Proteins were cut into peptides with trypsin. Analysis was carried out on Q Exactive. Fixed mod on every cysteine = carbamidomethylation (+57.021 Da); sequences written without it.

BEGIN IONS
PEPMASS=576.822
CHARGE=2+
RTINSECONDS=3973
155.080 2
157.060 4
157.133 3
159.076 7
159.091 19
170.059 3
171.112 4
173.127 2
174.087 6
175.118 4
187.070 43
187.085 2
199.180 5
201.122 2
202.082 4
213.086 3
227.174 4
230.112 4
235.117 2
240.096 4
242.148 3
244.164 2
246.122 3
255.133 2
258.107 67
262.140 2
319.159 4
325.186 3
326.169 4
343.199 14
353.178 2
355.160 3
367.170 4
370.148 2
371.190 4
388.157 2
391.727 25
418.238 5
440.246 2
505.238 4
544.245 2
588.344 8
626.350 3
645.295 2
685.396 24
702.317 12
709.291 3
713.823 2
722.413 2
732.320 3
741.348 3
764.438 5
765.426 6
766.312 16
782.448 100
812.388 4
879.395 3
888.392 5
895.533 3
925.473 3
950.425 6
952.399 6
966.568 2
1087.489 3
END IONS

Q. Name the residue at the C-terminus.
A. The residue is arginine (R).

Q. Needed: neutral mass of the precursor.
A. 1151.629 Da. Working: subtract the proton mass 1.00728 from the m/z, then multiply by 2.

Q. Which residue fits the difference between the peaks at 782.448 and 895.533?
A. A difference of 113.085 is observed; it matches leucine or isoleucine (L/I), residue mass 113.084.

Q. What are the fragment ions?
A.
m/z 175.118: y1
m/z 418.238: y4
m/z 588.344: y6
m/z 685.396: y7
m/z 343.199: y7^2
m/z 782.448: y8
m/z 391.727: y8^2
m/z 895.533: y9
m/z 966.568: y10
m/z 187.070: b2
m/z 258.107: b3
m/z 371.190: b4
m/z 764.438: y8-H2O
m/z 765.426: y8-NH3
m/z 240.096: b3-H2O
m/z 353.178: b4-H2O
m/z 159.076: a2
m/z 230.112: a3
m/z 155.080: PG internal
m/z 171.112: GI internal
m/z 325.186: PGIG internal

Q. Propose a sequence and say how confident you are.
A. {"GEALPPGIGVSR": "99%"}